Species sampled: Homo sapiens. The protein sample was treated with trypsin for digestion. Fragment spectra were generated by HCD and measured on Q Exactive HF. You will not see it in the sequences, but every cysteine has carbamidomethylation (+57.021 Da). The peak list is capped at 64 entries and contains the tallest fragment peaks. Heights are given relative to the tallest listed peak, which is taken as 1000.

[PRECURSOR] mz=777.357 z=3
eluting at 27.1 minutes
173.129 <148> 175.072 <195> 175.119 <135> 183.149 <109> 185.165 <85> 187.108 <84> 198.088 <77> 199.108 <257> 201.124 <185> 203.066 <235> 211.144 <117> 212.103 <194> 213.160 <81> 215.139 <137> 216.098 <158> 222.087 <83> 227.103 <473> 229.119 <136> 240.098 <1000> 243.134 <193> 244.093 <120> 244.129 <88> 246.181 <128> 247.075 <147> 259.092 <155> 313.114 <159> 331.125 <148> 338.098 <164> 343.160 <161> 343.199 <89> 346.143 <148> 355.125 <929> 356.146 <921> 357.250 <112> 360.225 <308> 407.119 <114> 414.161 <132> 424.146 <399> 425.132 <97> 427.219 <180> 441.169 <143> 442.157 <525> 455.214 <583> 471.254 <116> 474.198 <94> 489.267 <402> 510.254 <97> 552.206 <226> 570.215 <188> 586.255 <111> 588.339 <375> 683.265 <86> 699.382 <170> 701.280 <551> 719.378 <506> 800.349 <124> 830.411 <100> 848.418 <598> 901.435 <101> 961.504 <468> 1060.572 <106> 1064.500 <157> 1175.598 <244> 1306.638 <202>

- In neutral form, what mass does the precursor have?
  2329.049 Da, the result of (m/z minus 1.00728) times 3.

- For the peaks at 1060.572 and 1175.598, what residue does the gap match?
  Subtraction gives 115.026, which matches the residue mass of aspartate (D) (115.027).

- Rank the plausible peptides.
  - [-17.0265]-QQDSQPEEVMDVLEMVENVK 99%

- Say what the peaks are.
  - y2 +VK, 246.181
- y3 +N, 360.225
- y4 +E, 489.267
- y5 +V, 588.339
- y6 +M, 719.378
- y7 +E, 848.418
- y8 +L, 961.504
- y9 +V, 1060.572
- y10 +D, 1175.598
- y11 +M, 1306.638
- b2 +[-17.0265]-QQ, 240.098
- b3 +D, 355.125
- b4 +S, 442.157
- b5 +Q, 570.215
- y3-NH3, 343.199
- y4-H2O, 471.254
- y7-H2O, 830.411
- b2-H2O, 222.087
- b3-NH3, 338.098
- b4-H2O, 424.146
- b4-NH3, 425.132
- b5-H2O, 552.206
- a2, 212.103
- a4, 414.161
- int(DS-CO), 175.072
- int(VL-CO), 185.165
- int(SQ-H2O), 198.088
- int(PE-CO), 199.108
- int(EV-CO), 201.124
- int(DS), 203.066
- int(VL), 213.160
- int(LE-CO), 215.139
- int(SQ), 216.098
- int(PE), 227.103
- int(EV), 229.119
- int(LE), 243.134
- int(QD), 244.093
- int(MD), 247.075
- int(EE), 259.092
- int(QDS-H2O), 313.114
- int(QDS), 331.125
- int(VEN), 343.160
- int(VMD), 346.143
- int(PEE), 356.146
- int(PEEV), 455.214
- int(MVEN), 474.198
- int(PEEVM), 586.255
- int(PEEVMD), 701.280
Probably co-isolated: TAAFLLPILSQIYSDGPGEALR (3+), giving y1 175.119, b3 244.129, y7 699.382, y9 901.435, y10 1064.500